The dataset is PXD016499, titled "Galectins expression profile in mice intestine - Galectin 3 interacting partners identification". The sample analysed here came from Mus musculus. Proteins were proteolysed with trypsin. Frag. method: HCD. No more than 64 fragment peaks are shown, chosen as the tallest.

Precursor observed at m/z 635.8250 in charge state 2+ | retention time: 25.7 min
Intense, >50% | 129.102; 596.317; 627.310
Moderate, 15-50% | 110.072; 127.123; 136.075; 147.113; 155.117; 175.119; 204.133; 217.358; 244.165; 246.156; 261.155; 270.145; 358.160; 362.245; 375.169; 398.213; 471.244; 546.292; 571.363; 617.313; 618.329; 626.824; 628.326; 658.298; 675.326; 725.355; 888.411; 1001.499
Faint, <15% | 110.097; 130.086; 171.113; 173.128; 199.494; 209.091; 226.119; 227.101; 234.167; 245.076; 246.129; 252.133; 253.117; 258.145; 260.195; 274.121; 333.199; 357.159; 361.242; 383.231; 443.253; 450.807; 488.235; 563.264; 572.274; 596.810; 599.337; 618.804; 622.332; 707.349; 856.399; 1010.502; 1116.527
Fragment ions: 147.113 y1+ +K; 204.133 y2+ +G; 261.155 y3+ +G; 398.213 y4+ +H; 596.317 y6+ +PT; 725.355 y7+ +E; 888.411 y8+ +Y; 1001.499 y9+ +L; 1116.527 y10+ +D; 155.117 b1+ +[+26.0157]-K; 270.145 b2+ +D; 383.231 b3+ +L; 546.292 b4+ +Y; 675.326 b5+ +E; 1010.502 b8+ +PTH; 129.102 y1-H2O+; 130.086 y1-NH3+; 707.349 y7-H2O+; 252.133 b2-H2O+; 253.117 b2-NH3+; 658.298 b5-NH3+; 856.399 b7-NH3+; 127.123 a1+; 626.824 p-H2O++; 627.310 p-NH3++; 209.091 internal-EP-H2O; 227.101 internal-EP; 110.072 imm H; 136.075 imm Y
Top hit: [+26.0157]-KDLYEPTHGGK
Posterior probability: 90%
Modified residues: an acetaldehyde adduct on the N-terminus
Mass error: +0.1 ppm
Share of listed intensity explained: 59%
Cleavages seen: 9 of 10
Neutral mass: 1269.635 Da
Residues whose order the peaks leave open: P6-T7